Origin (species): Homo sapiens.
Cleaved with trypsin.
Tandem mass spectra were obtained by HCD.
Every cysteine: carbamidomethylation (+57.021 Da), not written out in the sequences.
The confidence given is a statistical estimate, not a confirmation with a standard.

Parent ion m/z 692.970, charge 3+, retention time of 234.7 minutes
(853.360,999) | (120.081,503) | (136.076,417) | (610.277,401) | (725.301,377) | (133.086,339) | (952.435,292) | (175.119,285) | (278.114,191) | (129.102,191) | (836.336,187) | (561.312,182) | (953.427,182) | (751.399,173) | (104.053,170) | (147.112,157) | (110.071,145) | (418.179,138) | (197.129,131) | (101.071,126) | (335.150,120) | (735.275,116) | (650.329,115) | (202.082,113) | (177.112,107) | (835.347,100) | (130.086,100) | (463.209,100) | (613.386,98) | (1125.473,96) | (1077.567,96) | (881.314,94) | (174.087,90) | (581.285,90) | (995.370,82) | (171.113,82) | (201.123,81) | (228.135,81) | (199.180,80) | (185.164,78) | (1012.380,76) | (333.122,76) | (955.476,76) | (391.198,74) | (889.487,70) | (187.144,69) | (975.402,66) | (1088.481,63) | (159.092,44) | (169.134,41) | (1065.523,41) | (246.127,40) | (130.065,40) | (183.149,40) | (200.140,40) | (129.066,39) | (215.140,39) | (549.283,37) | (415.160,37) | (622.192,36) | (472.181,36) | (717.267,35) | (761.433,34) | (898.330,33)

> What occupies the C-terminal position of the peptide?
Arginine, i.e. R.

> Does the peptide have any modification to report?
Negative.

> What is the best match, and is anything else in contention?
NSMECIYNLVQDFQCR - 99%

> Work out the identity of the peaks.
175.119,y1
335.150,y2
463.209,y3
610.277,y4
725.301,y5
853.360,y6
952.435,y7
1065.523,y8
202.082,b2
333.122,b3
622.192,b5
735.275,b6
898.330,b7
1012.380,b8
1125.473,b9
835.347,y6-H2O
836.336,y6-NH3
418.179,y6-H2O++
581.285,y9-H2O++
717.267,b6-H2O
881.314,b7-NH3
995.370,b8-NH3
174.087,a2
200.140,int(NL-CO)
228.135,int(NL)
278.114,int(YN)
391.198,int(IYN)
101.071,imm(Q)
104.053,imm(M)
120.081,imm(F)
136.076,imm(Y)

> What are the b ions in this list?
b2, b3, b5, b6, b7, b8 and b9.